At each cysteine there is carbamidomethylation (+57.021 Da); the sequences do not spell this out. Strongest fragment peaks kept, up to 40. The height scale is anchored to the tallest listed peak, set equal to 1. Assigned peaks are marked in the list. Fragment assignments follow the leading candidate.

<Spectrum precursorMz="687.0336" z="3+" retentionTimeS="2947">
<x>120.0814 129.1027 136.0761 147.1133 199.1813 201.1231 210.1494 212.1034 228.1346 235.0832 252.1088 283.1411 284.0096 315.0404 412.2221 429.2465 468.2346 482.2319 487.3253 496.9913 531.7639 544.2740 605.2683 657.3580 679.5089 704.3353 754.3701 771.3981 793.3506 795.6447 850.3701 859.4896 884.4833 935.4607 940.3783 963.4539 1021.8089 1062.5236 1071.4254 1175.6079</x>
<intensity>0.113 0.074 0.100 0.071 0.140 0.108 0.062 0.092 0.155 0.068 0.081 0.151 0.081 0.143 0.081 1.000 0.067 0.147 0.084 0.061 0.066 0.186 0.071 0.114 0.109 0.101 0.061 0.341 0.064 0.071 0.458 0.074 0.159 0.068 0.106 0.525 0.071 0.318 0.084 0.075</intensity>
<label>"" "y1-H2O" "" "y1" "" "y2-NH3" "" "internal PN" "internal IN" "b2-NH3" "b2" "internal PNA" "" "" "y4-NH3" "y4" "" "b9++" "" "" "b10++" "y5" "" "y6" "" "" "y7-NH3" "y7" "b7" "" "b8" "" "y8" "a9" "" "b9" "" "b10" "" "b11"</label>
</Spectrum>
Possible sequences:
  NHPDTVEGLVLINIDPNAK (99%)
PTMs: none
Formula: C90H147N25O30
Monoisotopic mass: 2058.0746 Da
Share of listed intensity explained: 74%
Protein match: Protein NDRG2 (NDRG2, Q9UN36)
Measured neutral mass: 2058.079 Da
Order taken from the database: N1-H2, P3-E7, P16-A18

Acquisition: Derived from Homo sapiens. Fragmented by HCD.